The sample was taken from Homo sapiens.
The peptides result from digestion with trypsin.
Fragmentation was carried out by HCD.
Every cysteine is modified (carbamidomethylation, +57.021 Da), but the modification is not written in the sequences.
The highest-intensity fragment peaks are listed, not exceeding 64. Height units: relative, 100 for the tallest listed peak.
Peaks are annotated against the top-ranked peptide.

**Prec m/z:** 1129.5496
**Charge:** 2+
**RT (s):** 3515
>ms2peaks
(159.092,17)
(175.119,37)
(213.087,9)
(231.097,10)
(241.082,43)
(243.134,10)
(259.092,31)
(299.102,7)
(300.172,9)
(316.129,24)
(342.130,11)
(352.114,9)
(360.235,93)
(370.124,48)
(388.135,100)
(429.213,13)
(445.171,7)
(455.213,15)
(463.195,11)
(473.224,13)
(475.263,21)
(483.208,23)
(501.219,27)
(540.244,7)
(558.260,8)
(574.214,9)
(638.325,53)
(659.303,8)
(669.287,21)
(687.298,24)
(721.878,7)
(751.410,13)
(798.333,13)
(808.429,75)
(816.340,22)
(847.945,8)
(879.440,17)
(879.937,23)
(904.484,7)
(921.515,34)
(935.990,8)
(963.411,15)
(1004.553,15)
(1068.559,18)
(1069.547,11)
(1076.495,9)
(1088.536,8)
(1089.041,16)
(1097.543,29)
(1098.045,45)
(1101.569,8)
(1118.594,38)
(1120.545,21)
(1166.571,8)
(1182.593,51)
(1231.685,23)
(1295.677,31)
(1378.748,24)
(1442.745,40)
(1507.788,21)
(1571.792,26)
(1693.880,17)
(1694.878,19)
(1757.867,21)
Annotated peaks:
- Imm-W, 159.092
- y_1, 175.119
- a_2, 231.097
- b_2-H2O, 241.082
- int EI, 243.134
- b_2, 259.092
- int IW, 300.172
- int WE, 316.129
- y_3, 360.235
- b_3-H2O, 370.124
- b_3, 388.135
- int EIW, 429.213
- int WEF, 463.195
- a_4, 473.224
- y_4, 475.263
- b_4-H2O, 483.208
- b_4, 501.219
- int EEIW, 558.260
- y_5, 638.325
- a_5, 659.303
- b_5-H2O, 669.287
- b_5, 687.298
- y_12^2, 721.878
- y_6, 751.410
- b_6-H2O, 798.333
- y_7, 808.429
- b_6, 816.340
- y_14^2, 879.440
- y_14^2 M+1, 879.937
- y_8-NH3, 904.484
- y_8, 921.515
- b_7, 963.411
- y_9-CH4SO, 1004.553
- y_9, 1068.559
- b_8, 1076.495
- prec-CH4SO^2, 1097.543
- prec-CH4SO^2 M+1, 1098.045
- y_10-CH4SO, 1118.594
- prec-H2O^2, 1120.545
- y_10, 1182.593
- y_11-CH4SO, 1231.685
- y_11, 1295.677
- y_12-CH4SO, 1378.748
- y_12, 1442.745
- y_13-CH4SO, 1507.788
- y_13, 1571.792
- y_14, 1757.867
Assignment: EEEIWEFLNM[+15.9949]LGIYDGKR
Est. probability: 0.99
Modified residues: oxidation on M10
Formula: C102H152N24O32S
Calculated mass: 2257.0725 Da
Precursor error: +5.4 ppm
Matched intensity: 88%
From protein: Melanoma-associated antigen B4 (MAGEB4, O15481)
Position in protein: 217-234
Organism: Homo sapiens
Stretches of unproven order: G16-K17